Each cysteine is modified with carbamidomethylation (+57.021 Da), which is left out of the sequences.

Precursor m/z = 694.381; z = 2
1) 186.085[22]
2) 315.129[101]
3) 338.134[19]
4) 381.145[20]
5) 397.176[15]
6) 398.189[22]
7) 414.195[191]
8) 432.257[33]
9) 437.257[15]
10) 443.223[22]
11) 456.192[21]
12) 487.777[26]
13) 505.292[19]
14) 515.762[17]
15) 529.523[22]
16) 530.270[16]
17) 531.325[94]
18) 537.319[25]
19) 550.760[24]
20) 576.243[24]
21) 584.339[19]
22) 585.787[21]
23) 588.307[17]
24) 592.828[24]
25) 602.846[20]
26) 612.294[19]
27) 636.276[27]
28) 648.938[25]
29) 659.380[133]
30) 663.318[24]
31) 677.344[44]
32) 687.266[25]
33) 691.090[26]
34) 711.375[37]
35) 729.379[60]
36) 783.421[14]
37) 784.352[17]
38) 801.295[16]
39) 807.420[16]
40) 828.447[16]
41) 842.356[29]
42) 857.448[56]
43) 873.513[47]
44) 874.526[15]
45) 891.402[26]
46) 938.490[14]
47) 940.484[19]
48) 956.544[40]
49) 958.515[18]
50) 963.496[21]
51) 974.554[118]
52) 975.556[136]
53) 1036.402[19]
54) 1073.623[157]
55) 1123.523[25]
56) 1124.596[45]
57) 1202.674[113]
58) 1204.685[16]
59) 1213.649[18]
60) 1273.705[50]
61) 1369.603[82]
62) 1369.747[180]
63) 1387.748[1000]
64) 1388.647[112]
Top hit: NAEVTK(+86.04)QVSVAR [90%]
Molecular formula: C58H102N18O21 | Calculated monoisotopic mass: 1386.7467 Da | Share of listed intensity explained: 69% | Bond coverage: 9 of 11 | Protein match: Huntingtin-interacting protein 1 (Hip1, Q8VD75) | Location: 489-500 | Protein's organism: Mus musculus | Measured neutral mass: 1386.747 Da | Order taken from the database: S9-A11
Fragment matches:
1) 186.085[22] (b2)
2) 315.129[101] (b3)
3) 338.134[19] (n/a)
4) 381.145[20] (n/a)
5) 397.176[15] (b4-NH3)
6) 398.189[22] (n/a)
7) 414.195[191] (b4)
8) 432.257[33] (y4)
9) 437.257[15] (y7(2+))
10) 443.223[22] (n/a)
11) 456.192[21] (n/a)
12) 487.777[26] (y8(2+))
13) 505.292[19] (n/a)
14) 515.762[17] (n/a)
15) 529.523[22] (n/a)
16) 530.270[16] (n/a)
17) 531.325[94] (y5)
18) 537.319[25] (y9(2+))
19) 550.760[24] (n/a)
20) 576.243[24] (n/a)
21) 584.339[19] (n/a)
22) 585.787[21] (n/a)
23) 588.307[17] (n/a)
24) 592.828[24] (y10-H2O(2+))
25) 602.846[20] (n/a)
26) 612.294[19] (n/a)
27) 636.276[27] (n/a)
28) 648.938[25] (n/a)
29) 659.380[133] (y6)
30) 663.318[24] (n/a)
31) 677.344[44] (n/a)
32) 687.266[25] (n/a)
33) 691.090[26] (n/a)
34) 711.375[37] (b6-H2O)
35) 729.379[60] (b6)
36) 783.421[14] (n/a)
37) 784.352[17] (n/a)
38) 801.295[16] (n/a)
39) 807.420[16] (n/a)
40) 828.447[16] (n/a)
41) 842.356[29] (n/a)
42) 857.448[56] (b7)
43) 873.513[47] (y7)
44) 874.526[15] (n/a)
45) 891.402[26] (n/a)
46) 938.490[14] (b8-H2O)
47) 940.484[19] (n/a)
48) 956.544[40] (y8-H2O)
49) 958.515[18] (n/a)
50) 963.496[21] (n/a)
51) 974.554[118] (y8)
52) 975.556[136] (y8+i)
53) 1036.402[19] (n/a)
54) 1073.623[157] (y9)
55) 1123.523[25] (n/a)
56) 1124.596[45] (b10-H2O)
57) 1202.674[113] (y10)
58) 1204.685[16] (n/a)
59) 1213.649[18] (b11)
60) 1273.705[50] (y11)
61) 1369.603[82] (n/a)
62) 1369.747[180] (n/a)
63) 1387.748[1000] (precursor)
64) 1388.647[112] (n/a)

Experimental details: Sample source (organism): Mus musculus. Experimental condition: material: kidney. Proteolysis was carried out with trypsin. Spectra were acquired on timsTOF Pro. Multiply charged fragments may be listed at their singly charged m/z, since the data were charge-deconvoluted.